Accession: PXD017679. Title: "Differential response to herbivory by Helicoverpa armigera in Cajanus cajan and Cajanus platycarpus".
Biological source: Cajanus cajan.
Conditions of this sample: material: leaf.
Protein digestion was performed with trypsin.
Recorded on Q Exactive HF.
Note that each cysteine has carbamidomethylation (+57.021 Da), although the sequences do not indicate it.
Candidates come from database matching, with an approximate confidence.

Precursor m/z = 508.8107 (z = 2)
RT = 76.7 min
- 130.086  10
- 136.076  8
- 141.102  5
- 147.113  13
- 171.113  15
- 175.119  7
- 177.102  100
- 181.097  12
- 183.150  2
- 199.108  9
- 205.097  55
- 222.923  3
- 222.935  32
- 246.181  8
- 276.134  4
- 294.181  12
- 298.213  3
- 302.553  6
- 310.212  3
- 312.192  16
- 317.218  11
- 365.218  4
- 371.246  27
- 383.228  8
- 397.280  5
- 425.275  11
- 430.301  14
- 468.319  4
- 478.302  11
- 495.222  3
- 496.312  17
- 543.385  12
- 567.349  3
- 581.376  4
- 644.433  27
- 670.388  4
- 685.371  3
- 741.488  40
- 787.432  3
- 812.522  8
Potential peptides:
1. GFAPTILAVK (prob. 99%)
Mods: none
Elemental formula: C49H81N11O12
Calculated monoisotopic mass: 1015.6066 Da
Precursor error: +0.2 ppm
Share of listed intensity explained: 81%
Bonds covered: 8 of 9
Source protein: YTH domain-containing family protein (KK1_021097, A0A151UBY2)
Residues: 403-412
Organism: Cajanus cajan
Peaks accounted for: 130.086 = y1-NH3, 147.113 = y1, 171.113 = int AV, 177.102 = a2, 181.097 = int PT-H2O, 199.108 = int PT, 205.097 = b2, 246.181 = y2, 276.134 = b3, 294.181 = int PTI-H2O, 298.213 = int ILA, 312.192 = int PTI, 317.218 = y3, 371.246 = y7^2, 383.228 = int APTI, 397.280 = int ILAV, 425.275 = int PTIL, 430.301 = y4, 496.312 = int PTILA, 543.385 = y5, 644.433 = y6, 741.488 = y7, 812.522 = y8